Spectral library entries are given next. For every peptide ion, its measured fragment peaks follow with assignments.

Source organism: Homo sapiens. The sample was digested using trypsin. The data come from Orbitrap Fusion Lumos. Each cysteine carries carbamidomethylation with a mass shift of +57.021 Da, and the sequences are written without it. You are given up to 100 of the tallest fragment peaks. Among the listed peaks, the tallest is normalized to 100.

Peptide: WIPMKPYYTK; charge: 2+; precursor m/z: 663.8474
m=120.080;h=16
m=129.094;h=3
m=129.102;h=31 <y1-H2O>
m=130.065;h=8
m=130.086;h=4 <y1-NH3>
m=131.997;h=3
m=133.829;h=3
m=136.075;h=13 <imm Y>
m=141.101;h=3
m=143.118;h=4
m=147.112;h=11 <y1>
m=153.102;h=6
m=159.091;h=13 <imm W>
m=171.114;h=4
m=173.128;h=4
m=175.118;h=16
m=178.193;h=15
m=181.096;h=6
m=187.086;h=9
m=199.180;h=6
m=200.142;h=11
m=201.105;h=14 <int. PM-CO>
m=218.058;h=5
m=221.127;h=9
m=225.099;h=7
m=225.123;h=4
m=226.118;h=5
m=227.154;h=9
m=229.100;h=9 <int. PM>
m=233.128;h=5 <int. PY-CO>
m=246.127;h=22
m=248.159;h=5 <y2>
m=253.093;h=8
m=254.789;h=5
m=255.149;h=30
m=260.142;h=6 <int. MK>
m=261.124;h=7 <int. PY>
m=261.158;h=14
m=271.447;h=5
m=272.175;h=95 <a2>
m=274.122;h=9
m=279.133;h=8
m=283.144;h=6
m=293.152;h=5
m=300.170;h=5 <b2>
m=328.666;h=4
m=340.029;h=4
m=342.070;h=4
m=346.176;h=12
m=357.192;h=7 <int. PMK>
m=366.172;h=5
m=387.205;h=10
m=411.223;h=6 <y3>
m=424.185;h=8 <int. PYY>
m=448.232;h=11
m=464.247;h=7
m=514.267;h=52 <y8 2+>
m=550.276;h=14
m=557.761;h=4
m=574.277;h=6
m=585.288;h=8
m=646.321;h=7
m=653.327;h=7 <y5-H2O>
m=671.340;h=56 <y5>
m=687.363;h=6
m=698.958;h=6
m=724.414;h=10
m=725.415;h=12
m=744.842;h=13
m=745.354;h=6
m=762.373;h=9
m=780.379;h=10
m=785.371;h=7
m=799.434;h=22 <y6>
m=824.430;h=5
m=882.413;h=7
m=898.465;h=8 <b7-H2O>
m=899.438;h=6 <b7-NH3>
m=930.468;h=13 <y7>
m=957.466;h=6
m=990.457;h=9
m=991.544;h=6
m=992.571;h=8
m=1027.525;h=100 <y8>
m=1052.555;h=5
Match confidence: confident, 99%